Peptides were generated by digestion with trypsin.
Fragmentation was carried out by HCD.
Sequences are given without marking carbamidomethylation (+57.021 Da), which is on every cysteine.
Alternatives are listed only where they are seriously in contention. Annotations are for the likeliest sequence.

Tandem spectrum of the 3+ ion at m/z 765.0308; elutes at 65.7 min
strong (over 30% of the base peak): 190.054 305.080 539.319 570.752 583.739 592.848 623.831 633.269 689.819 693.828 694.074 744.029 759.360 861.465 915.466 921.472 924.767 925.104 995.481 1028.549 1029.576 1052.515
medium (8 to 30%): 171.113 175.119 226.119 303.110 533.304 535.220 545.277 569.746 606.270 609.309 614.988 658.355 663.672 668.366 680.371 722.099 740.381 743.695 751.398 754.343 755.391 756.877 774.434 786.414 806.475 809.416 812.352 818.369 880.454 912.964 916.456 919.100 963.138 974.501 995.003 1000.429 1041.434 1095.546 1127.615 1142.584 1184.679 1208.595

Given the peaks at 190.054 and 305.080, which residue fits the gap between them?
For a gap of 115.026, the match is aspartate (D), with residue mass 115.027.

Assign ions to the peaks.
ion	m/z
y1	175.12
y4	545.28
y5	658.36
y6	786.41
y7	915.47
y8	1028.55
y9	1127.62
y12^2	740.38
y15^2	921.47
y16^2	995.00
y16^3	663.67
y17^2	1052.52
b1	190.05
b2	305.08
b9^2	583.74
b10^2	633.27
b11^2	689.82
b12^2	754.34
b13^2	818.37
y10-H2O^2	623.83
y15-NH3^2	912.96
parent-CH4SO^3	743.70
parent-NH3^3	759.36
int PQ	226.12
parent-CH4SO^3+i	744.03

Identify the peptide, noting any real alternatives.
[Acetyl]-M[Oxidation]DFPQHSQHVLEQLNQQR
Assignment confidence: 99%
Could also be: -